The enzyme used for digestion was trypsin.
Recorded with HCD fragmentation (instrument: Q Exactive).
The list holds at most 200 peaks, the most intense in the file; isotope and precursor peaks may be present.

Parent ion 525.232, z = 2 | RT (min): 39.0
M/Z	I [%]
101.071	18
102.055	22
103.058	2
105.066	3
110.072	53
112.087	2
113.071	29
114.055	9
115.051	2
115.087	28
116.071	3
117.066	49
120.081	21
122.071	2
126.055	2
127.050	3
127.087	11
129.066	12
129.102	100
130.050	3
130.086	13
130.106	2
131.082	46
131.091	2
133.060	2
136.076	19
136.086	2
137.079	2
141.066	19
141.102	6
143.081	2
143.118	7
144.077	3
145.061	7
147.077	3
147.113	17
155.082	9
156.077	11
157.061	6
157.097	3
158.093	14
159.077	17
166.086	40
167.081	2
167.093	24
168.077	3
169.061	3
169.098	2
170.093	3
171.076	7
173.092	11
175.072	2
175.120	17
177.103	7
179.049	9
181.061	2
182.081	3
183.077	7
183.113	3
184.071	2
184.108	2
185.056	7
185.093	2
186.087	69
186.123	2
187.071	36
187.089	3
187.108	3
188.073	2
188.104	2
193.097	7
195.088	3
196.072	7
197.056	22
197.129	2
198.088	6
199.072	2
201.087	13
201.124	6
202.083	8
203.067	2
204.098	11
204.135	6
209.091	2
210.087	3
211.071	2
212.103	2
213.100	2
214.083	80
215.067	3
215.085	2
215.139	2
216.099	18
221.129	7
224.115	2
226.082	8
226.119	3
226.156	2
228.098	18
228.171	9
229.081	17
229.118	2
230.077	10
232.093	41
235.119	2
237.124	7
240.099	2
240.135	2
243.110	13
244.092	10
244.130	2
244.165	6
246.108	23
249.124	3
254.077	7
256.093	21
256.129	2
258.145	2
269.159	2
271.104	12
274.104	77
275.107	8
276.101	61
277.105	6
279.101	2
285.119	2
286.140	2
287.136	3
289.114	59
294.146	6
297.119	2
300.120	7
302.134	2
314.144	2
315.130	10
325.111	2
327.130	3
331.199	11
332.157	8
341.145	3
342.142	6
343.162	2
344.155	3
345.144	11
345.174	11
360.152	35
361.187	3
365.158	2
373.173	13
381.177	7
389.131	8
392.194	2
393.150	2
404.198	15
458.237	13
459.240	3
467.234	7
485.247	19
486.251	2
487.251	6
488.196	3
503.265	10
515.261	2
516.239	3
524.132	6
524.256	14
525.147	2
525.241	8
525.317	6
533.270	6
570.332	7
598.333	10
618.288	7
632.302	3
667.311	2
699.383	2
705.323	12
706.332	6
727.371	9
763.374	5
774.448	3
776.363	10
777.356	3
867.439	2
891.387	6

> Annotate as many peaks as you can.
y1 = 179.049, y2 = 276.101, y3 = 404.198, y4 = 503.265, y5 = 618.288, y6 = 705.323, y7 = 776.363, y8 = 891.387, b1 = 159.077, b2 = 274.104, b3 = 345.144, y6-18(2+) = 344.155, b2-18 = 256.093, b3-18 = 327.130, a1 = 131.082, a2 = 246.108, b2 13C = 275.107, y2 13C = 277.105, y6 13C = 706.332

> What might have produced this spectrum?
(cam)-TDASDVKPC(cam) (good)

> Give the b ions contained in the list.
b1, b2 and b3.

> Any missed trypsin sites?
None present.

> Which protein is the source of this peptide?
Beta-2-glycoprotein 1 (APOH, P02749), residues 337 to 345.

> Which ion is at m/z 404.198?
m/z 404.198 is y3: the last 3 residues (KPC), charge 1+.